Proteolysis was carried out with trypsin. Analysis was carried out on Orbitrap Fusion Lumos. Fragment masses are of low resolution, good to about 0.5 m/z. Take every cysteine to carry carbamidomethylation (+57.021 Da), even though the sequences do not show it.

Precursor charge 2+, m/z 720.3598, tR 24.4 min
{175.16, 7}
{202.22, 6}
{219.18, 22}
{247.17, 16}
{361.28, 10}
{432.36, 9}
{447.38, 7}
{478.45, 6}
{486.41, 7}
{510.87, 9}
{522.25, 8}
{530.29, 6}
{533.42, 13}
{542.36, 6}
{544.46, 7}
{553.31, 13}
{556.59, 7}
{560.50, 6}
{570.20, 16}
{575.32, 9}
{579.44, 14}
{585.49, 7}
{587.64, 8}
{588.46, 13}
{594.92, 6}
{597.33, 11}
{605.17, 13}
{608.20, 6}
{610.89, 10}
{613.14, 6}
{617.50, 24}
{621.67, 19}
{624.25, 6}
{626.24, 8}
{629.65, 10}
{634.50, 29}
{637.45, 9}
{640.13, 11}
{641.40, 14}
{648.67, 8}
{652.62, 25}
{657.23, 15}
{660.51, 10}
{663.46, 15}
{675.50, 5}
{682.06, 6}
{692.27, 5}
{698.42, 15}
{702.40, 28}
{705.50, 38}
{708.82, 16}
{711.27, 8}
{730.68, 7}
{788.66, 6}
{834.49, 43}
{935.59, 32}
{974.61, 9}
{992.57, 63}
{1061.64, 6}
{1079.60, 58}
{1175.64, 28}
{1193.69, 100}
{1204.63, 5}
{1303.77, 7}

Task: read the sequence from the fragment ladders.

Neutral precursor mass: 1438.705 Da, from m/z 720.3598 at charge 2+.

Reading from the C-terminal end, the y series starts at water plus a proton (19.018):
y1 175.16: +156.14 = R
y? 432.36: +257.20 = possibly A + W, or C(+57.02) + P, or E + K/Q, or R + T (order not shown)
y? 533.42: +101.06 = T
y? 634.50: +101.08 = T
y? 705.50: +71.00 = A
y? 834.49: +128.99 = E
y? 935.59: +101.10 = T
y? 992.57: +56.98 = G
y? 1079.60: +87.03 = S
y? 1193.69: +114.09 = N
MH+ exceeds the last y ion by 246.02, corresponding to possibly D + M, or F + V, or M(+15.99) + V (order not shown)

b series, read from the N-terminus, beginning at a proton (1.007):
b2 247.17: +246.16 = possibly D + M, or F + V, or M(+15.99) + V (order not shown)
b3 361.28: +114.11 = N

The steps fix (246.16 Da)NSGTEATT(257.20 Da)R, where a mass stands for residues that they leave open.

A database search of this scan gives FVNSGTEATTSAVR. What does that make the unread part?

Gap 246.16 -> FV (246.137)
Gap 257.20 -> SAV (257.138)
The peptide's calculated mass is 1438.705 Da.

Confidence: 99%
Ions assigned: 175.16: y1 | 432.36: y4 | 533.42: y5 | 634.50: y6 | 705.50: y7 | 834.49: y8 | 935.59: y9 | 992.57: y10 | 1079.60: y11 | 1193.69: y12 | 597.33: y12^2 | 247.17: b2 | 361.28: b3 | 617.50: y6-NH3 | 974.61: y10-H2O | 1061.64: y11-H2O | 1175.64: y12-H2O | 219.18: a2 | 588.46: b6-H2O or y12-H2O^2